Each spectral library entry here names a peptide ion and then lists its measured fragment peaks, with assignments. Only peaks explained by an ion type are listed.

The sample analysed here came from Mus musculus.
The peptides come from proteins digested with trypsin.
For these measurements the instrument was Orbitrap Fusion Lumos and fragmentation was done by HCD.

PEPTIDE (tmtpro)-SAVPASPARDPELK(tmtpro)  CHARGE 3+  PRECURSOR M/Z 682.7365
• (305.215,2681) intact tag
• (392.247,2335) b1
• (451.321,3669) y1
• (463.284,4371) b2
• (534.359,1866) a3
• (562.352,10000) b3
• (564.405,2040) y2
• (628.850,6474) b10²⁺
• (650.365,2079) y9-NH3²⁺
• (742.925,3640) y11²⁺
• (790.501,7032) y4
• (817.476,1586) b6
• (827.977,1192) y13²⁺
• (1256.689,1456) b10
• (1484.848,2412) y11
Probability correct: 99%